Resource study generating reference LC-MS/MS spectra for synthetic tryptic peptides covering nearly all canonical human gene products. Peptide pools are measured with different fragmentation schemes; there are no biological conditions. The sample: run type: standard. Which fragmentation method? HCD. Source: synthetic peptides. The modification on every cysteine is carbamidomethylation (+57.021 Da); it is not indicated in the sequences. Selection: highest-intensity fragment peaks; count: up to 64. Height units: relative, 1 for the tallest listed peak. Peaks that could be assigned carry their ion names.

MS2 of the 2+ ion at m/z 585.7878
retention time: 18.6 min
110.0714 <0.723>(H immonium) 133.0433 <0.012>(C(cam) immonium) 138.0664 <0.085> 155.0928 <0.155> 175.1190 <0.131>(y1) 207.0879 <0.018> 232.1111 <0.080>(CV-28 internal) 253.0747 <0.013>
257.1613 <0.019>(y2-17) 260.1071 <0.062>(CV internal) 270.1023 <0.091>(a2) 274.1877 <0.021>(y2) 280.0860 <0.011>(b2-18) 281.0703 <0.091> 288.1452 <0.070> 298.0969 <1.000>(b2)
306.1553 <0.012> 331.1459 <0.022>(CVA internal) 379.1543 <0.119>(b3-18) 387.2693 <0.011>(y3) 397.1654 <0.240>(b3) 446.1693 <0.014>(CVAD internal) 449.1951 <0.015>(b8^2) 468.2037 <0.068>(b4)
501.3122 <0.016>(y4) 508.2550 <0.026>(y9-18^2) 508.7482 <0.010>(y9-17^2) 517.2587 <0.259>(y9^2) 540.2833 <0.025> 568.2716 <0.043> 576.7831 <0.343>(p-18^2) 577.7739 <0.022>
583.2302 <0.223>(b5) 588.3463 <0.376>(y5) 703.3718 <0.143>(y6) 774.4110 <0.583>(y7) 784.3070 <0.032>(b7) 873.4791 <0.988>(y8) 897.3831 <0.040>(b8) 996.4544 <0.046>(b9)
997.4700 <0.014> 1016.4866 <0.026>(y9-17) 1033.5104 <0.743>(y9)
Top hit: HCVADSNIVR, 0.99
Modified residues: only the fixed ones | Measured neutral mass: 1169.561 Da | Residues the ladder does not order: none